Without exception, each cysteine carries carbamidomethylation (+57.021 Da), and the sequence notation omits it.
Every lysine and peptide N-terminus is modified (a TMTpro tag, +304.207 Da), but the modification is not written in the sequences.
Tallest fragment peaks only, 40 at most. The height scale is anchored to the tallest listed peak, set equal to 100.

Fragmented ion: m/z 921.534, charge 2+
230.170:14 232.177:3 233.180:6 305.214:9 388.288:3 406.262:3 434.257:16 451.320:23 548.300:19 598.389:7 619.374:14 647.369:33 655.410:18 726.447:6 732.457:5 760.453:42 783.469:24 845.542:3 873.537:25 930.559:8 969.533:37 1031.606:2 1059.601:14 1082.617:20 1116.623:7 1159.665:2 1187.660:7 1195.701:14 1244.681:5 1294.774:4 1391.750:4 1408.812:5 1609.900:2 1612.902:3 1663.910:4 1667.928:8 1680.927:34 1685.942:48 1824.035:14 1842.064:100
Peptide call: ENVLLGEGAGFK
Estimated probability: 0.99
Chemical formula: C71[13C]14H138N16[15N]4O24 | Calculated mass: 1841.0544 Da | Intensity explained: 77% | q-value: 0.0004 | Taxon: Python bivittatus | Observed mass: 1841.053 Da | Residues whose order the peaks leave open: none
Annotated peaks: 1842.064 = parent | 760.453 = b4 | 969.533 = y7 | 647.369 = b3 | 873.537 = b5 | 783.469 = y5 | 451.320 = y1 | 1082.617 = y8 | 548.300 = b2 | 655.410 = y3 | 434.257 = b1 | 1059.601 = b7 | 619.374 = a3 | 1195.701 = y9 | 305.214 = cleaved tag | 930.559 = b6 | 598.389 = y2 | 1187.660 = b9 | 1116.623 = b8 | 726.447 = y4 | 1408.812 = y11 | 732.457 = a4 | 1244.681 = b10 | 1391.750 = b11 | 1294.774 = y10 | 845.542 = a5 | 406.262 = a1 | 1031.606 = a7 | 1159.665 = a9

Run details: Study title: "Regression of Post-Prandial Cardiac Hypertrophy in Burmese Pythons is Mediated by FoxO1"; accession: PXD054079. This sample is of Python bivittatus origin. Recorded for this sample: material: heart ventricle tissue; mixed: pooled feeding timepoints (TMT multiplex). The digesting enzyme was trypsin. Run on Q Exactive HF-X. Note that fragments of known charge are reported as if singly charged.